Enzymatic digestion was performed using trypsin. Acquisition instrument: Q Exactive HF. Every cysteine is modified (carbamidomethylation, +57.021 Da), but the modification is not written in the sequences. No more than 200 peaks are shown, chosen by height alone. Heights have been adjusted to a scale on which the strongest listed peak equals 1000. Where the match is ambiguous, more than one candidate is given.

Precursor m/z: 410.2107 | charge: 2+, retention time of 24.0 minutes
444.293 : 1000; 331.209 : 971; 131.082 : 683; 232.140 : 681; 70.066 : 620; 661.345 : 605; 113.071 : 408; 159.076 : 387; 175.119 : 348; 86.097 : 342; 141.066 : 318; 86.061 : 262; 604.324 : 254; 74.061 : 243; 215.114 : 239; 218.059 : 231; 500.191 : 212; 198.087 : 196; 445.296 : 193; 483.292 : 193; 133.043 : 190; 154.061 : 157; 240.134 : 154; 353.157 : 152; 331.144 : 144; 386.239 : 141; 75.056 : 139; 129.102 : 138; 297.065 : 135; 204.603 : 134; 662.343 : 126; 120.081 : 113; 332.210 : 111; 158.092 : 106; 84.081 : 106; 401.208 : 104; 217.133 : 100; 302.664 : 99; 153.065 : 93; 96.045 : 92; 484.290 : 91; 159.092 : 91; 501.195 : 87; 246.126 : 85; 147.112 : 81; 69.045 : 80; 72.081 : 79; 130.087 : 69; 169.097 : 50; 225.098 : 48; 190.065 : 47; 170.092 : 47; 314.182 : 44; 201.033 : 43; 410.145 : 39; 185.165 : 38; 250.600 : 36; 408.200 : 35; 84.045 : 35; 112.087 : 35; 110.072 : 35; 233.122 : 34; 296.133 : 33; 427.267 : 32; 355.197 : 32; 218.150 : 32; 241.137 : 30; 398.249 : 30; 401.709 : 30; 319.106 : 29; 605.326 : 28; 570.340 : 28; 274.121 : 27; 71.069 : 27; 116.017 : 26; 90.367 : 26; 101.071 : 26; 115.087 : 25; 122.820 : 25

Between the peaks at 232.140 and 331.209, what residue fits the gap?
The interval measures 99.069 and matches valine (V), residue mass 99.068.

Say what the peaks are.
imm(V) at 72.081 | imm(T) at 74.061 | imm(L/I) at 86.097 | imm(R-NH3) at 112.087 | a2+ at 131.082 | imm(C(cam)) at 133.043 | b2-H2O+ at 141.066 | y1-NH3+ at 158.092 | b2+ at 159.076 | y1+ at 175.119 | int. GC-CO at 190.065 | b3-H2O+ at 198.087 | y2-NH3+ at 215.114 | int. GC at 218.059 | y2+ at 232.140 | int. CL-CO at 246.126 | int. CL at 274.121 | y5++ at 302.664 | y3-NH3+ at 314.182 | int. TGC at 319.106 | int. GCL at 331.144 | y3+ at 331.209 | y3+ 13C at 332.210 | prec-H2O++ at 401.208 | prec-H2O++ 13C at 401.709 | y4-NH3+ at 427.267 | y4+ at 444.293 | y4+ 13C at 445.296 | y5+ at 604.324 | y5+ 13C at 605.326 | y6+ at 661.345 | y6+ 13C at 662.343

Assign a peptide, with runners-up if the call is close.
GTGCLVGR (99%)

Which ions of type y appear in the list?
y1, y2, y3, y4, y5 and y6.

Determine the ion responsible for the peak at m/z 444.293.
m/z 444.293 = y4+; the last 4 residues (LVGR), charge 1+.

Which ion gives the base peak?
Identity of m/z 444.293: y4+ - the last 4 residues (LVGR), charge 1+.

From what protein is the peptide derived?
Uncharacterized protein (DPMN_031324, A0A9D4RH80), residues 378 to 385.